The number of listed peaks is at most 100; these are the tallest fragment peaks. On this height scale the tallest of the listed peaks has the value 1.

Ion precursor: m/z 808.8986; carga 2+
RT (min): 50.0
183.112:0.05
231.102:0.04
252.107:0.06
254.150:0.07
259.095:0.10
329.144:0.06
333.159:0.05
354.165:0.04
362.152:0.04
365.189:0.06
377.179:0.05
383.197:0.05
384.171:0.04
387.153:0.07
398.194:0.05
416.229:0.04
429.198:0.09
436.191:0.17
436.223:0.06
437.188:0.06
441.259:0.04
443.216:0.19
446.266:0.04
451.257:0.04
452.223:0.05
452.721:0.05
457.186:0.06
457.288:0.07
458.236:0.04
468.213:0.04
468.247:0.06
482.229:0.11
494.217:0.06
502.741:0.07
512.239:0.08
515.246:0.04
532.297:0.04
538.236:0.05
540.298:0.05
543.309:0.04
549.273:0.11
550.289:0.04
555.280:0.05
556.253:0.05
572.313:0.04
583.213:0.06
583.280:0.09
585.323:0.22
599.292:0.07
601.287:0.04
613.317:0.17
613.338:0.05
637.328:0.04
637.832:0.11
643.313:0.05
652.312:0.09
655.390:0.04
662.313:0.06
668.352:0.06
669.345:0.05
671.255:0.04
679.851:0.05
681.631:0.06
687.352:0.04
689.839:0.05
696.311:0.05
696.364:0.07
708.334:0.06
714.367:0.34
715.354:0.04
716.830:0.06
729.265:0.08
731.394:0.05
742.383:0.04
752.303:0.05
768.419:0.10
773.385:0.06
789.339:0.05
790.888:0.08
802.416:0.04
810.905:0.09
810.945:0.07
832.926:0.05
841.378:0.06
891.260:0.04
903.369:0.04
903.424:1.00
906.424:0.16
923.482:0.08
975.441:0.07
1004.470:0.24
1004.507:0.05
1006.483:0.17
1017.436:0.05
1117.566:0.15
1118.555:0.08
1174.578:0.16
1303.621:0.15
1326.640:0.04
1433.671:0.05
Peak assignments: 436.191 (y(3)), 549.273 (y(4)), 903.424 (y(7)), 452.223 (y(7)^2), 1004.470 (y(8)), 502.741 (y(8)^2), 1117.566 (y(9)), 1174.578 (y(10)), 1303.621 (y(11)), 652.312 (y(11)^2), 716.830 (y(12)^2), 773.385 (y(13)^2), 443.216 (b(4)), 613.317 (b(6)), 714.367 (b(7)), 789.339 (y(6)-NH3), 494.217 (y(8)-NH3^2), 643.313 (y(11)-H2O^2), 708.334 (y(12)-NH3^2), 482.229 (b(5)-H2O), 696.364 (b(7)-H2O), 585.323 (a(6)), 429.198 (int. LEEG), 468.247 (int. PQEI), 452.721 (y(7)^2 13C)
Call: ALEEGLTPQEIC(pam)DK
Probability correct: 99%
Mods: propionamide on C12; Chemical formula: C68H113N17O26S; Theoretical neutral mass: 1615.7763 Da; Share of listed intensity explained: 47%; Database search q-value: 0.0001; Organism: Homo sapiens; Neutral mass: 1615.783 Da

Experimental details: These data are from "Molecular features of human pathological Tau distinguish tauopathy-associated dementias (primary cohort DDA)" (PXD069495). Sample origin: Homo sapiens. The digest was prepared with trypsin. MS/MS acquired on timsTOF Pro.